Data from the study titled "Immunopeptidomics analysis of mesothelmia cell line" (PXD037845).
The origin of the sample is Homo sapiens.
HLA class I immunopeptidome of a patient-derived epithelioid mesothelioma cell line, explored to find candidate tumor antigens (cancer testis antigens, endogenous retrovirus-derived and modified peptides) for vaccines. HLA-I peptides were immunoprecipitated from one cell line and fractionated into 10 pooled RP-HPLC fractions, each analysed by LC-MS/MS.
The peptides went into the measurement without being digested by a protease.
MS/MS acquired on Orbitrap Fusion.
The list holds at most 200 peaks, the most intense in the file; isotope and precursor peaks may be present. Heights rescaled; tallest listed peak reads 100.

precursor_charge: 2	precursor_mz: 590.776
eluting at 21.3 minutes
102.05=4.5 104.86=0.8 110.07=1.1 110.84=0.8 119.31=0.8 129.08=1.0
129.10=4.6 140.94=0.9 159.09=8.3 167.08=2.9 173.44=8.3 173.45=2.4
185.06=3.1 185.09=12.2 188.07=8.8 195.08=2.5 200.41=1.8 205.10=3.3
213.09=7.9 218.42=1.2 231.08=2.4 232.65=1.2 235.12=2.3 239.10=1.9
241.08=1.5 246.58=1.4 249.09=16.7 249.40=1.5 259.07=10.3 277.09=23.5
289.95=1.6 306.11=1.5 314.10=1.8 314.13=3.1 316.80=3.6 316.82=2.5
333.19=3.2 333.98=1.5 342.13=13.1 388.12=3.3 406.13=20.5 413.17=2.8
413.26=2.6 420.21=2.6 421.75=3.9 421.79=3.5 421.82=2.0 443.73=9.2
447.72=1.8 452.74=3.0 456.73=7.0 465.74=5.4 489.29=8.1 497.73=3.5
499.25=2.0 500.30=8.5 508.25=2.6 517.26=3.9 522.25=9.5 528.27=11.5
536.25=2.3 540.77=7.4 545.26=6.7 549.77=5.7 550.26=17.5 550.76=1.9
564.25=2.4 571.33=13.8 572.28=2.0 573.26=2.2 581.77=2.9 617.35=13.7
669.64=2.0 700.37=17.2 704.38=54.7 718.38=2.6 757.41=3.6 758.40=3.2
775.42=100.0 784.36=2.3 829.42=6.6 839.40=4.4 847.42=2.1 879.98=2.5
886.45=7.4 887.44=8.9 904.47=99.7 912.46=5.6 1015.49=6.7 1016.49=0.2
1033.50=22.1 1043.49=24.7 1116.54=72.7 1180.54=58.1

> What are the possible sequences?
#1 M[+15.9949]EEASQRKW 0.99

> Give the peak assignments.
205.10 = y1 +W, 333.19 = y2 +K, 489.29 = y3 +R, 617.35 = y4 +Q, 704.38 = y5 +S, 775.42 = y6 +A, 904.47 = y7 +E, 452.74 = y7++, 1033.50 = y8 +E, 517.26 = y8++, 277.09 = b2 +M[+15.9949]E, 406.13 = b3 +E, 757.41 = y6-H2O, 758.40 = y6-NH3, 886.45 = y7-H2O, 887.44 = y7-NH3, 443.73 = y7-H2O++, 1015.49 = y8-H2O, 508.25 = y8-H2O++, 213.09 = b2-CH4SO, 259.07 = b2-H2O, 342.13 = b3-CH4SO, 388.12 = b3-H2O, 413.17 = b4-CH4SO, 784.36 = b7-CH4SO, 912.46 = b8-CH4SO, 249.09 = a2, 581.77 = p-H2O++, 1180.54 = p, 413.26 = internal-QRK, 500.30 = internal-SQRK, 102.05 = Imm-E, 159.09 = Imm-W, 1016.49 = y8-H2O isotope

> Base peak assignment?
m/z 775.42 is assigned as y6, that is, the last 6 residues (ASQRKW), charge 1+.